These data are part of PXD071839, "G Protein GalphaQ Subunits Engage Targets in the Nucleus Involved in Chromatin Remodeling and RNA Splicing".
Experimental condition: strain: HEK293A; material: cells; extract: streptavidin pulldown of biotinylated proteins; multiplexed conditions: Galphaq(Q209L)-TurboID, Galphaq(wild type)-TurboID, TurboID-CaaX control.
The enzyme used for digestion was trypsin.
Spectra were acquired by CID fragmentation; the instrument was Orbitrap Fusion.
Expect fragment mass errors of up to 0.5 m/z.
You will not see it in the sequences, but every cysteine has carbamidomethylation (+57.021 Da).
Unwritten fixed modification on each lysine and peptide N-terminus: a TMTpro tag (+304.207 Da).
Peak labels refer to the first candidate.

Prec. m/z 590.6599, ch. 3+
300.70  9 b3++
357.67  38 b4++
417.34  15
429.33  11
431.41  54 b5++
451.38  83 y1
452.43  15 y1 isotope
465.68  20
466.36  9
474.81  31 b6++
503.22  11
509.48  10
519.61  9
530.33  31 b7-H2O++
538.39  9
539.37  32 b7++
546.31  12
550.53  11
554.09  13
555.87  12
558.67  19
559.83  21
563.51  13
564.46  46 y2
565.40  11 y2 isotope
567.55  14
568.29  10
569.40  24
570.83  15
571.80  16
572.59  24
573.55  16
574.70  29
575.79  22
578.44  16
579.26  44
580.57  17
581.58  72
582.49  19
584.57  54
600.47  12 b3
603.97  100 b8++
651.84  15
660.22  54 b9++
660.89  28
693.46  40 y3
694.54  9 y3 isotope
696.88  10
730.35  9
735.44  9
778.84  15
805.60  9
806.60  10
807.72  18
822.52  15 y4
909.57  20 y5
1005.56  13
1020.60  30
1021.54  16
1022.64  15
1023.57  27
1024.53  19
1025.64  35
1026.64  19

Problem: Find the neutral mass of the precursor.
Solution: A neutral mass of 1768.958 Da follows from (m/z − 1.00728) × 3.

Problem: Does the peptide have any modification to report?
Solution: The answer is no.

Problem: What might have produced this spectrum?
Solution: GTHNFSEELK - 99%